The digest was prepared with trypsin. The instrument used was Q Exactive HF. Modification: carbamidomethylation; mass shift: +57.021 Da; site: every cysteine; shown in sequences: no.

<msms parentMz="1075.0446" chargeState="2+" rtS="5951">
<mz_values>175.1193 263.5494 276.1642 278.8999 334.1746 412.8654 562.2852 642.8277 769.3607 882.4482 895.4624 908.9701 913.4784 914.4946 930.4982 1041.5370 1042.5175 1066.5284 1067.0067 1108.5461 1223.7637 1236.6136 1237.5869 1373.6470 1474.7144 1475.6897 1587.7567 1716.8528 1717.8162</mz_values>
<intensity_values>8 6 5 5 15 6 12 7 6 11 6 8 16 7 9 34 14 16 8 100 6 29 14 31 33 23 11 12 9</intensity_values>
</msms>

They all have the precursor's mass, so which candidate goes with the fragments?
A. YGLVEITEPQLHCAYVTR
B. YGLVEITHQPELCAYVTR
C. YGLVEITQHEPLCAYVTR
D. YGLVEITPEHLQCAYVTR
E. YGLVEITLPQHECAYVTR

B
Matched b and y ions stand at 8 for A, 13 for B, 11 for C, 8 for D and 8 for E.

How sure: firm
Assignments:
m/z 175.1193: y1
m/z 276.1642: y2
m/z 334.1746: b3
m/z 562.2852: b5
m/z 769.3607: y6
m/z 882.4482: y7
m/z 895.4624: b8-H2O
m/z 913.4784: b8
m/z 1041.5370: b9
m/z 1066.5284: prec-NH3 2+
m/z 1108.5461: y9
m/z 1236.6136: y10
m/z 1373.6470: y11
m/z 1474.7144: y12
m/z 1716.8528: y14